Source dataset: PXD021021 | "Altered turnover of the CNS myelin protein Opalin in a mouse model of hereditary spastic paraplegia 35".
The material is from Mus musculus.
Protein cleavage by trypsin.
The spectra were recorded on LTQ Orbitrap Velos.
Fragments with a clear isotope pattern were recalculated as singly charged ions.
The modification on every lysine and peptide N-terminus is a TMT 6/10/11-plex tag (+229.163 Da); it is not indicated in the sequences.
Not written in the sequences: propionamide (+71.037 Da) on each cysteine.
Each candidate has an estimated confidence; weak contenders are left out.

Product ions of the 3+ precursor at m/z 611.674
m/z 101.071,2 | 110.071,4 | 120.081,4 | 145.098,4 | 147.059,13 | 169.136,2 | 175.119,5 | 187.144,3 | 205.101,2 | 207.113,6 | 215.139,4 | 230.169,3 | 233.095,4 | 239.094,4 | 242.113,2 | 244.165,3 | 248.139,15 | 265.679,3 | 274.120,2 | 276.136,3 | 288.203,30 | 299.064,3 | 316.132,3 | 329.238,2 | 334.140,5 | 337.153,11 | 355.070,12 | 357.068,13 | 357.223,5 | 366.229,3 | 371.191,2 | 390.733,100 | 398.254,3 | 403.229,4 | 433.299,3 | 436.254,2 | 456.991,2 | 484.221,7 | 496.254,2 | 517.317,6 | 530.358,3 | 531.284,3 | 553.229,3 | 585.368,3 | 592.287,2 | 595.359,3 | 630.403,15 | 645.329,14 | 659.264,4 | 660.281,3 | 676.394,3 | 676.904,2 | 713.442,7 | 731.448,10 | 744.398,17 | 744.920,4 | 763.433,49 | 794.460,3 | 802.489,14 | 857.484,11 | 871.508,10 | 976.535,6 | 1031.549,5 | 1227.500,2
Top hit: VTSLTACLVNQN(deam)LR
Reliability: 98%
Next best: none found
Mods: deamidation on N12 | Elemental formula: C75[13C]4H138N21[15N]O25S | Backbone bonds with an ion: 12 of 13 | Protein: Thy-1 membrane glycoprotein (Thy1, P01831) | Location: 22-35 | Neutral mass: 1832.000 Da | Residues whose order the peaks leave open: T2-S3
Fragment annotation:
101.07	imm. Q
175.12	y_1
230.17	intact tag
288.20	y_2
329.24	b_1
403.23	y_3
517.32	b_3
531.28	y_4
630.40	b_4
645.33	y_5
713.44	b_5-18
731.45	b_5
744.40	y_6
802.49	b_6
857.48	y_7
976.54	b_7